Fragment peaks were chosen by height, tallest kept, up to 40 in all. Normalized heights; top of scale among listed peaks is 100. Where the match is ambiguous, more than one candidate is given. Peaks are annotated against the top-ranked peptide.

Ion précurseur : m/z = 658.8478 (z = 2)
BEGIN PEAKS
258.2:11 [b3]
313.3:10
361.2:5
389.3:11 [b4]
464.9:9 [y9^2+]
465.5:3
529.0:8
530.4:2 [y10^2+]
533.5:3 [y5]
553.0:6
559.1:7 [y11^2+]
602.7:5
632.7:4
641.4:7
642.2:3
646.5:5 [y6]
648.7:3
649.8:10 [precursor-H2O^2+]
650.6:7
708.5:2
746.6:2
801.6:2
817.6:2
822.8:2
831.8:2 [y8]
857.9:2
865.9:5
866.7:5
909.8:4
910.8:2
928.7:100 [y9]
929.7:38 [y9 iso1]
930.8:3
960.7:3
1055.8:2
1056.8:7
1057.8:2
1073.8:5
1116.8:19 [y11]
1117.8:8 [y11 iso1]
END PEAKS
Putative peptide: SLGMPNAIDGTLK [0.99]
PTMs: none
Chemical formula: C56H97N15O19S
Calculated monoisotopic mass: 1315.6806 Da
Mass error: +0.3 ppm
Intensity explained: 67%
Source protein: Thiamine thiazole synthase, chloroplastic (THI1, D8TFQ8)
Residues: 323-335
Stretches of unproven order: S1-L2, N6-A7, D9-K13

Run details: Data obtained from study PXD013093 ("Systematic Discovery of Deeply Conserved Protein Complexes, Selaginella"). Material from Selaginella moellendorffii was analysed. Cleavage enzyme: trypsin. Recorded on Orbitrap Fusion Lumos. The fragment scans are low resolution (about ±0.5 m/z).